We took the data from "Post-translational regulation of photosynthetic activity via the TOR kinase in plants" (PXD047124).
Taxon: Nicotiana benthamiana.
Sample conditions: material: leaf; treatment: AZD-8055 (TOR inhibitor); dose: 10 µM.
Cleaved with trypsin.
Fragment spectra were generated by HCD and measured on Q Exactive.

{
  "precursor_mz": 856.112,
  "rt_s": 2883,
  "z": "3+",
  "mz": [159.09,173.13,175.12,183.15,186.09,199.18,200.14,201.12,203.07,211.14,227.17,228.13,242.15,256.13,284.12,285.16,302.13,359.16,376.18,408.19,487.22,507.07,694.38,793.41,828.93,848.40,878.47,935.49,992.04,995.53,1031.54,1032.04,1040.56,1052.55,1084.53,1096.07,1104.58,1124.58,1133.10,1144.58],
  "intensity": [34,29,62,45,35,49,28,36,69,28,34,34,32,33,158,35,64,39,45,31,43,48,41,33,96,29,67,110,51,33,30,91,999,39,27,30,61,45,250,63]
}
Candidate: DSVGQPINVAC(+57.02)EVQQLLGNNRVR
Reliability: high
Modified residues: carbamidomethylation on C11
Molecular formula: C106H180N36O36S
Theoretical neutral mass: 2565.3082 Da
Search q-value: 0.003
Precursor neutral mass: 2565.314 Da
Residues whose order the peaks leave open: D1-S2, C11-V22
Fragment annotation: 1040.56 y18(2+), 1133.10 y20(2+), 284.12 b3-H2O, 935.49 y16(2+), 828.93 y14(2+), 1032.04 y18-NH3(2+), 203.07 b2, 878.47 y15(2+), 302.13 b3, 175.12 y1, 1104.58 y19(2+), 992.04 y17(2+), 199.18 LL-CO internal, 1124.58 y20-NH3(2+), 183.15 PI-CO internal, 487.22 b5, 359.16 b4, 285.16 VGQ internal, 186.09 GQ internal, 227.17 LL internal, 228.13 IN internal, 793.41 y13(2+), 242.15 QL internal, 1096.07 y19-NH3(2+), 200.14 IN-CO internal, 211.14 PI internal